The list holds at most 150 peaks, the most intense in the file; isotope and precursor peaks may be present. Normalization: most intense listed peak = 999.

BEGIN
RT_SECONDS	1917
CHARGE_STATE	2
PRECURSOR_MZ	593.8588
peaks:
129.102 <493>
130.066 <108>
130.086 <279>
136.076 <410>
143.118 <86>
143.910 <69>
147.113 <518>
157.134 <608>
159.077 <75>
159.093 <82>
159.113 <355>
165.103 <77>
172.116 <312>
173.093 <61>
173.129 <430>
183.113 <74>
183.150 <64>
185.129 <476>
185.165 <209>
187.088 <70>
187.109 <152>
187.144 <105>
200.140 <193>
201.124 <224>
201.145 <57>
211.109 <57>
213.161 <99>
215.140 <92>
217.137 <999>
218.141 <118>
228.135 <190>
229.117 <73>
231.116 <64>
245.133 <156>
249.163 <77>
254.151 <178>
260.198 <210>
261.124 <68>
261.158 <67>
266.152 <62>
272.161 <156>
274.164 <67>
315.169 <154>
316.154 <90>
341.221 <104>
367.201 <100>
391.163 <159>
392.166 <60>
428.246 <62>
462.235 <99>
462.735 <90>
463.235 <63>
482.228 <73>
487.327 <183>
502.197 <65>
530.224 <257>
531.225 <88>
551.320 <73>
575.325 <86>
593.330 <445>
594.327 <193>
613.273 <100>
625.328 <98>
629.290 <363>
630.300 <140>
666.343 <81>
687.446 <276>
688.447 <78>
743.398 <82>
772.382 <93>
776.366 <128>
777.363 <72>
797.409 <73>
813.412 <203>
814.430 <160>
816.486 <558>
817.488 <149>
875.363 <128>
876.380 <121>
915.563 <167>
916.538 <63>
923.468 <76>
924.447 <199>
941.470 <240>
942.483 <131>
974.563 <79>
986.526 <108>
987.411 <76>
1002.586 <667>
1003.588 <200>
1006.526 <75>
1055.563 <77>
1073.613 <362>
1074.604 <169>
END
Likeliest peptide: IASVESINILK
Probability correct: 99%
Explained intensity: 38%; Precursor neutral mass: 1185.703 Da
Fragment annotation:
y1-H2O	129.102
y1-NH3	130.086
y1	147.113
a2	157.134
b2	185.129
b3-H2O	254.151
y2	260.198
b3	272.161
int. SIN	315.169
int. SVE	316.154
int. INI	341.221
y4	487.327
y6	687.446
y6 M+1	688.447
b8-NH3	797.409
b8	814.430
y7	816.486
y7 M+1	817.488
y8	915.563
y9	1002.586
y9 M+1	1003.588
y10	1073.613

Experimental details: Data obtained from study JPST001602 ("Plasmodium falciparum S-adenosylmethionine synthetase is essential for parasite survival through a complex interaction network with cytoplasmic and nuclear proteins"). Experimental condition: organism: Plasmodium falciparum; strain: NF54; extract: streptavidin pull-down of biotinylated proteins; method: nanoLC-MS/MS Orbitrap Exploris 480 DDA positive mode. The peptides come from proteins digested with trypsin. Ions fragmented via HCD.